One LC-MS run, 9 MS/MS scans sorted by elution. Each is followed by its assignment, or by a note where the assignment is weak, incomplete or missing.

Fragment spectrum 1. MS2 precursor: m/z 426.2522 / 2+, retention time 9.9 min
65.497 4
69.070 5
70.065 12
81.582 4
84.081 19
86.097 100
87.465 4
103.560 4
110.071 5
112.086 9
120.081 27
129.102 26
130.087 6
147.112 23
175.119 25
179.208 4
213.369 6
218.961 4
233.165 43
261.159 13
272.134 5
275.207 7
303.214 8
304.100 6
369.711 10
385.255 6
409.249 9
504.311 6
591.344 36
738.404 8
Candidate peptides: {"IFSTQKK": "strong"}
Molecular formula: C39H66N10O11
Theoretical neutral mass: 850.4913 Da
Explained intensity: 74%
Annotation: 84.081 imm(K-NH3); 86.097 imm(L/I); 120.081 imm(F); 129.102 y1-H2O; 130.087 y1-NH3; 147.112 y1; 233.165 a2; 261.159 b2; 275.207 y2; 369.711 y6(2+); 385.255 y3-H2O; 504.311 y4; 591.344 y5; 738.404 y6

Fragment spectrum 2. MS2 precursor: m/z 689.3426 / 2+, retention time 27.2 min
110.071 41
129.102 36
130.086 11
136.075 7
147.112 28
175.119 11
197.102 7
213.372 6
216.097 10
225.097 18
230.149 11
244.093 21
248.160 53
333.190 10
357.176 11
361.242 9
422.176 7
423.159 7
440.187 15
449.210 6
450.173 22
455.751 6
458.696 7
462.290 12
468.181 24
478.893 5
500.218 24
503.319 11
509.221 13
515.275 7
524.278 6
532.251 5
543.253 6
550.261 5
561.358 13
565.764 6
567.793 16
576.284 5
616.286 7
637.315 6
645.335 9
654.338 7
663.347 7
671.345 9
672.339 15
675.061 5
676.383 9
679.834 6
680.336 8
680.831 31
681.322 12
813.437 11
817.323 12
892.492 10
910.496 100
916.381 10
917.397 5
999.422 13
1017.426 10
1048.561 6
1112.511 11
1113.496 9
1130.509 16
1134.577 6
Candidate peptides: no confident match

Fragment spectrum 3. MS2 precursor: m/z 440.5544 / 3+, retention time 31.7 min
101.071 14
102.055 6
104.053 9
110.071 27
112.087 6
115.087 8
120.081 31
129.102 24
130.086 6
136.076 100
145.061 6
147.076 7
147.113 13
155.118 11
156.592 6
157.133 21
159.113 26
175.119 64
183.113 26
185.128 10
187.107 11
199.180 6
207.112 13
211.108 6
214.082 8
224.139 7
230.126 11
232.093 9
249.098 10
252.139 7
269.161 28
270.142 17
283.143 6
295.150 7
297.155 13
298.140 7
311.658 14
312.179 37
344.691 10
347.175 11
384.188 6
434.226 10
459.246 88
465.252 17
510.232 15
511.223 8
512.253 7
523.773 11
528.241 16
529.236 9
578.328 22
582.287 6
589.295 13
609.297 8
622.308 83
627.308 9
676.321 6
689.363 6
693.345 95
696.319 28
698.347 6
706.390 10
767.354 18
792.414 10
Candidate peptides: unidentified

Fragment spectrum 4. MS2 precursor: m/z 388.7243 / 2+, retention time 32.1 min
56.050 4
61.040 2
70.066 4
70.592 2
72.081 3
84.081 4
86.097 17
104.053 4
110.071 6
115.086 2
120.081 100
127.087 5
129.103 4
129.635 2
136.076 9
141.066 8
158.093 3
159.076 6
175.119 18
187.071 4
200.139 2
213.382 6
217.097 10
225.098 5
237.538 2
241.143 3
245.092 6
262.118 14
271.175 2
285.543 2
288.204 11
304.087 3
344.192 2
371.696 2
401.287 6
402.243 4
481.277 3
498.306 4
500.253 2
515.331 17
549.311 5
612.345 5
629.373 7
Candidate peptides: {"FVGGQIR": "very weak"}
Annotation: 72.081 imm(V); 86.097 imm(L/I); 120.081 imm(F); 158.093 y1-NH3; 175.119 y1; 271.175 y2-NH3; 288.204 y2; 612.345 y6-NH3; 629.373 y6

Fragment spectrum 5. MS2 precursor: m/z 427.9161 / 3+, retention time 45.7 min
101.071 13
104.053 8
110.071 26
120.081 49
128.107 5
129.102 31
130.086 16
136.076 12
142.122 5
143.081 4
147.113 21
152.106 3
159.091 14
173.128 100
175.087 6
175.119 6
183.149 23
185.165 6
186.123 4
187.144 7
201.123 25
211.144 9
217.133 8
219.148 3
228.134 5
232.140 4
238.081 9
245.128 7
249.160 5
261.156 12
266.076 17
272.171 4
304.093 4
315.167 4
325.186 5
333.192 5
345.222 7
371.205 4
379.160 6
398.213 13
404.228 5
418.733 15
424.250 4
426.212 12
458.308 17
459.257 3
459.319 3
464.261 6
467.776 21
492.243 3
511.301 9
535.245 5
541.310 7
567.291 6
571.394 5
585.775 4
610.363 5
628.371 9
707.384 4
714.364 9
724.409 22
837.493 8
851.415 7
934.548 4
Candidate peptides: no confident match

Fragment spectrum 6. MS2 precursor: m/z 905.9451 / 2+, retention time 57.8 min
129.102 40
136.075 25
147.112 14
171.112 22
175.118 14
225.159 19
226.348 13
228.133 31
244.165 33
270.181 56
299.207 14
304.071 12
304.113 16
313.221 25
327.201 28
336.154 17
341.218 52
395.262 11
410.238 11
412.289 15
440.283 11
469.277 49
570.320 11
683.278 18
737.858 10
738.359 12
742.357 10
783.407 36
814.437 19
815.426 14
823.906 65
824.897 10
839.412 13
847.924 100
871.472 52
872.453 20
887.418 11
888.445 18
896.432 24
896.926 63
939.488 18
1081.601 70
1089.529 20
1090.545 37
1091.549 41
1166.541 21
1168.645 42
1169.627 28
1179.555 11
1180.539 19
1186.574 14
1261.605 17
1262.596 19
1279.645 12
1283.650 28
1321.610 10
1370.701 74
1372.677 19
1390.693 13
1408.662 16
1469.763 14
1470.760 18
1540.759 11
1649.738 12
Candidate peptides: none found
Part of the spectrum fits: IGVAVSDSPIGPFTPQPK, charge 2, m/z 905.49; its peaks: 147.112 y1; 171.112 b2; 244.165 y2; 270.181 b3; 341.218 b4; 469.277 y4; 871.472 y8; 1081.601 y10; 1370.701 y13; 1469.763 y14

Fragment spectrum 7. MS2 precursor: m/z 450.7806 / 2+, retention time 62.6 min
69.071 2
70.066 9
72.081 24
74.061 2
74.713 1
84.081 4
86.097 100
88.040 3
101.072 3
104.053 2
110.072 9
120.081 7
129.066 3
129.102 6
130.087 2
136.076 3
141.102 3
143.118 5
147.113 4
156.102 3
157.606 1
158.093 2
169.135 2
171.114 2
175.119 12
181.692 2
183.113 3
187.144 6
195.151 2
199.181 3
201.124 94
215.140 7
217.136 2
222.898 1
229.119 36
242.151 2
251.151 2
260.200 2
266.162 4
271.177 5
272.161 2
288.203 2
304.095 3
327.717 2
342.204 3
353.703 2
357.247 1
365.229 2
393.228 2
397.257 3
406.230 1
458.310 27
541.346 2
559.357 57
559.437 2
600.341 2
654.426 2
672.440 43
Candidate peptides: {"DIITGILR": "moderate"}
Annotation: 74.061 imm(T); 86.097 imm(L/I); 88.040 a1; 143.118 int GI-CO; 158.093 y1-NH3; 171.114 int GI; 175.119 y1; 187.144 int IT-CO; 201.124 a2; 215.140 int IT; 229.119 b2; 271.177 y2-NH3; 272.161 int ITG; 288.203 y2; 327.717 y6-H2O(2+); 342.204 b3; 458.310 y4; 541.346 y5-H2O; 559.357 y5; 654.426 y6-H2O; 672.440 y6

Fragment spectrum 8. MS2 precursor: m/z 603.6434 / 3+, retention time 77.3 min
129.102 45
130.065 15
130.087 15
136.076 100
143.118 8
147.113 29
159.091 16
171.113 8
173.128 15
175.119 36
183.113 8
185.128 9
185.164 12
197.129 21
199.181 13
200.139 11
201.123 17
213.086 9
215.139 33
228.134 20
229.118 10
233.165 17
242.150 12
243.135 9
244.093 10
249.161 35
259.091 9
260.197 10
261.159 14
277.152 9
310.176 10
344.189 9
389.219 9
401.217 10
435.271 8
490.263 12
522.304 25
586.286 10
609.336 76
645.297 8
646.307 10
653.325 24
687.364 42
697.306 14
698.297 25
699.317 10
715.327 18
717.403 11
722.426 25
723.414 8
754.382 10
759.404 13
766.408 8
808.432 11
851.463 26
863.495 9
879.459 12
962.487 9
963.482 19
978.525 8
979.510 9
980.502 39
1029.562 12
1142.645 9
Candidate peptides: no peptide assigned

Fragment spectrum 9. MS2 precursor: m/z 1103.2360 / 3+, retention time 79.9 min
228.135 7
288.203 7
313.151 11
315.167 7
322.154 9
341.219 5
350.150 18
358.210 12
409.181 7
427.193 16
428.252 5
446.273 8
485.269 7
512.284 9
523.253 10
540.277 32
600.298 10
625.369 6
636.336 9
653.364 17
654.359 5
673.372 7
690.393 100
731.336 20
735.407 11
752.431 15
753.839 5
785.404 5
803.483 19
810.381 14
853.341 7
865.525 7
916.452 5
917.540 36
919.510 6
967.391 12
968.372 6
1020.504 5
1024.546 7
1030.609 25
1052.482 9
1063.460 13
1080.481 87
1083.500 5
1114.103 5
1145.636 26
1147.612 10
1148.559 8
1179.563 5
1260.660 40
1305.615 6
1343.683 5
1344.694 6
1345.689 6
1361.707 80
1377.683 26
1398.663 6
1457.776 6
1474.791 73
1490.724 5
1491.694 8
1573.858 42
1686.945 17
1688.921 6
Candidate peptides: {"YWMDKENIP[Oxidation]QSNVLVITDDINLPFGTIR": "strong"}
Molecular formula: C149H231N37O46S
Theoretical neutral mass: 3306.6595 Da
Explained intensity: 61%
Annotation: 228.135 int NI; 288.203 y2; 322.154 a2; 341.219 int INL; 350.150 b2; 358.210 int LPF; 446.273 y4; 485.269 int KENI; 673.372 y6-NH3; 690.393 y6; 803.483 y7; 967.391 b7; 1030.609 y9; 1052.482 a8; 1063.460 b8-NH3; 1080.481 b8; 1145.636 y10; 1260.660 y11; 1361.707 y12; 1457.776 y13-NH3; 1474.791 y13; 1573.858 y14; 1686.945 y15

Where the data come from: Origin (species): Maribacter sp. MAR_2009_72. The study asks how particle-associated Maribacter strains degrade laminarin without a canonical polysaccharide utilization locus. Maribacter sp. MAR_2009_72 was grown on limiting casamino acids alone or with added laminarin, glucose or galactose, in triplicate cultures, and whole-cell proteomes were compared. The sample: strain: MAR_2009_72 (DSM 29384); material: cells; medium: HaHa_100V with 0.3 g/L casamino acids; treatment: galactose; dose: 2 g/L; time: harvest at OD600 0.25. Digestion of the proteins employed trypsin. Fragmentation: HCD; instrument: Q Exactive HF.